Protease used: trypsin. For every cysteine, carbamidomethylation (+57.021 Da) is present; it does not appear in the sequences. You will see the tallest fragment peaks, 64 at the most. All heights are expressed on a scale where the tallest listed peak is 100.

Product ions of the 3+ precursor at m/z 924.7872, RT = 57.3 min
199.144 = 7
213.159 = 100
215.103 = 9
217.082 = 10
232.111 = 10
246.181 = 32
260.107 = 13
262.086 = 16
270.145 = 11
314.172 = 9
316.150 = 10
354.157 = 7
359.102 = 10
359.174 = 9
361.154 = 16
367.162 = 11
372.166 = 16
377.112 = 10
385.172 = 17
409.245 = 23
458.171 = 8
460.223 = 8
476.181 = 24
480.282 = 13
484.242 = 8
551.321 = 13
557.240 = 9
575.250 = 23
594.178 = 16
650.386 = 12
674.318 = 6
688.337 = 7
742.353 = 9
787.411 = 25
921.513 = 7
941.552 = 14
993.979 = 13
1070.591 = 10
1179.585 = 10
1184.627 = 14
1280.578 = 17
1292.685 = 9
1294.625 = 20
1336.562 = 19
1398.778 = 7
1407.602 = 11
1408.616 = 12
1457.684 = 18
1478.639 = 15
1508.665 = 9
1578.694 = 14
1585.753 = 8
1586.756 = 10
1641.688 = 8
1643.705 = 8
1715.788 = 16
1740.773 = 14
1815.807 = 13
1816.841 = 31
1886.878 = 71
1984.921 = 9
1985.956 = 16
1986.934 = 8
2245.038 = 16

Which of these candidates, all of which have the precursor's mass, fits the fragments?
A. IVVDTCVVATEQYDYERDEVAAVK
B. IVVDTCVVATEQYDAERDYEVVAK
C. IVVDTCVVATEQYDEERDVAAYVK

Best fit: C

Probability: 0.99
Marked peaks: 246.181 -> y2 +VK, 409.245 -> y3 +Y, 480.282 -> y4 +A, 551.321 -> y5 +A, 650.386 -> y6 +V, 921.513 -> y8 +RD, 1179.585 -> y10 +EE, 1294.625 -> y11 +D, 1457.684 -> y12 +Y, 1585.753 -> y13 +Q, 1886.878 -> y16 +ATE, 1985.956 -> y17 +V, 2245.038 -> y19 +CV, 1280.578 -> y22++ +VDT, 213.159 -> b2 +IV, 688.337 -> b6, 787.411 -> b7 +V, 199.144 -> internal VV, 215.103 -> internal VD, 217.082 -> internal DT, 232.111 -> internal CV-CO, 260.107 -> internal CV, 262.086 -> internal TC, 314.172 -> internal VVD, 316.150 -> internal VDT, 359.102 -> internal DTC-H2O, 359.174 -> internal CVV, 361.154 -> internal TCV, 377.112 -> internal DTC, 460.223 -> internal TCVV, 476.181 -> internal VDTC, 1586.756 -> y13 iso1